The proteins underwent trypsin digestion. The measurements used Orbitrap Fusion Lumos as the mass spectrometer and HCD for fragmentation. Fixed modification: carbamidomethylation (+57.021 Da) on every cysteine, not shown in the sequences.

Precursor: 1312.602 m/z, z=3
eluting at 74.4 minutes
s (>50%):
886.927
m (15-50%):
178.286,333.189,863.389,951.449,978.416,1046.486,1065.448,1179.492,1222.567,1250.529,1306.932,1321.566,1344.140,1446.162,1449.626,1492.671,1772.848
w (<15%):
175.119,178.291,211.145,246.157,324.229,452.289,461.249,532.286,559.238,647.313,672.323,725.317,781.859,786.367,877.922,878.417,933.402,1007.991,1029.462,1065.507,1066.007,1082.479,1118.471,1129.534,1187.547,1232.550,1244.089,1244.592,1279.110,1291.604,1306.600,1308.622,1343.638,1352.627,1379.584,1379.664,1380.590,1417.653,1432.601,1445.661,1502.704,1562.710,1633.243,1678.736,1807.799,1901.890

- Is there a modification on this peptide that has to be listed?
  Yes, this peptide carries oxidation on M8 and oxidation on M12.

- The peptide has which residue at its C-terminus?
  The residue is arginine (R).

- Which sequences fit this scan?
  LSNDELNM(ox)LGEM(ox)IGEQDIEPLLQAANSDSEDAQSAR (very strong, 99%)

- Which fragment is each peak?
  886.927 y17^2+, 1321.566 y13, 1179.492 y11, 1250.529 y12, 1449.626 y14, 951.449 y18^2+, 1306.932 parent-NH3^3+, 1065.448 y10, 1492.671 b13, 1772.848 y17, 333.189 y3, 1446.162 y27^2+ isotope, 1222.567 y23^2+, 1046.486 b9, 863.389 y8, 978.416 y9, 1562.710 y15, 781.859 y15^2+, 452.289 internal PLLQ, 532.286 y5, 1232.550 b11, 647.313 y6, 1445.661 y27^2+, 725.317 y14^2+, 175.119 y1, 878.417 y17-NH3^2+, 1432.601 y14-NH3, 672.323 b6, 461.249 y4, 1129.534 y21^2+, 933.402 b8, 1352.627 y25^2+, 324.229 internal PLL, 1066.007 y20^2+ isotope, 1380.590 b12 isotope, 1379.584 b12, 786.367 b7, 1029.462 b9-NH3, 1901.890 y18, 1678.736 b15, 1279.110 y24^2+, 211.145 internal PL, 1065.507 y20^2+, 246.157 y2, 1306.600 parent-H2O^3+, 559.238 b5, 877.922 y17-H2O^2+, 1007.991 y19^2+

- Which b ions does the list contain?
  b5, b6, b7, b8, b9, b11, b12, b13 and b15.

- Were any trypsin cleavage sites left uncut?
  Missed sites: 0.